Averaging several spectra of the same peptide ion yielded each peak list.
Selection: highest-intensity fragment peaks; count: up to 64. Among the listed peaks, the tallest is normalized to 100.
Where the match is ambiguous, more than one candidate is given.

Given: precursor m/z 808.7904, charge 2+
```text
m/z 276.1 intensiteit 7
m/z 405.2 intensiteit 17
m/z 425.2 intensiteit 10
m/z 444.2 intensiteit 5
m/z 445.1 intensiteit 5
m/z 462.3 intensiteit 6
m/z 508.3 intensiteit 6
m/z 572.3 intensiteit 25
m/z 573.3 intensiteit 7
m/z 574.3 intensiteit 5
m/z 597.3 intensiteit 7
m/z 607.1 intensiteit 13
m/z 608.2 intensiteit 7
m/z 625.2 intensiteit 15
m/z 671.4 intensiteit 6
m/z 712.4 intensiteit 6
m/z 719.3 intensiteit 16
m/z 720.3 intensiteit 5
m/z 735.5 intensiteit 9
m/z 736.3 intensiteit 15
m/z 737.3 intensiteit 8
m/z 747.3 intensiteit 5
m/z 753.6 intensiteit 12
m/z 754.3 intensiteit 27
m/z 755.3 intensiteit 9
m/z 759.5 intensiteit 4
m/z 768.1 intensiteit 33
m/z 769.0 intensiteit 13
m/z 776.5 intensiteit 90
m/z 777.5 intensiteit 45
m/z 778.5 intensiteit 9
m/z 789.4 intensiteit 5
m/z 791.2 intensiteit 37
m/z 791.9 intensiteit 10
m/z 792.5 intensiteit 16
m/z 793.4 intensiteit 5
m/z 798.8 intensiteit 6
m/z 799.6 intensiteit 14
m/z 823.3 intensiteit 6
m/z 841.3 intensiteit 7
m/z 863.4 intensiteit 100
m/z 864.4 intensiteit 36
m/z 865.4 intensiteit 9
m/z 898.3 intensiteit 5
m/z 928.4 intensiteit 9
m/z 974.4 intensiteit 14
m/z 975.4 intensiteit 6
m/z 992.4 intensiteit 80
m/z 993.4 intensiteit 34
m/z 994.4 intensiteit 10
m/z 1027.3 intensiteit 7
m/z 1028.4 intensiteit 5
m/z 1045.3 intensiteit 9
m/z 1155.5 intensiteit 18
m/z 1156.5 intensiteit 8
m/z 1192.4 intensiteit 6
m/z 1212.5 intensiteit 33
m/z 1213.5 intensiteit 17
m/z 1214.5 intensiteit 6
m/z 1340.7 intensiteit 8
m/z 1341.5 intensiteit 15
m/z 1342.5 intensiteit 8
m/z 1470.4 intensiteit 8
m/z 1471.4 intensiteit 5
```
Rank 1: C(+57.02)DEGYESGFM(+15.99)MM(+15.99)K - 0.50; alternatively C(+57.02)DEGYESGFM(+15.99)M(+15.99)MK - 0.45
Interpreted peaks under the best match: y3 at 425.2, y4 at 572.3, y5 at 719.3, y6 at 776.5, y7 at 863.4, y8 at 992.4, y9 at 1155.5, y10 at 1212.5, y11 at 1341.5, y11++ at 671.4, b2 at 276.1, b3 at 405.2, b4 at 462.3, b5 at 625.2, b6 at 754.3, b7 at 841.3, b8 at 898.3, b9 at 1045.3, b10 at 1192.4, b12 at 1470.4, y8-H2O at 974.4, b4-H2O at 444.2, b4-NH3 at 445.1, b6-H2O at 736.3, b7-H2O at 823.3, b9-H2O at 1027.3, a5 at 597.3, y10++ or b5-H2O at 607.1, precursor-H2O++ at 799.6, y4 iso1 at 573.3, y5 iso1 at 720.3, b6-H2O iso1 at 737.3, b6 iso1 at 755.3, y6 iso1 at 777.5, y7 iso1 at 864.4, y8 iso1 at 993.4, y9 iso1 at 1156.5, y10 iso1 at 1213.5, y11 iso1 at 1342.5, b12 iso1 at 1471.4

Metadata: Sample species: Rattus norvegicus. How were the ions fragmented? By CID. Fragment m/z values are accurate only to about 0.5.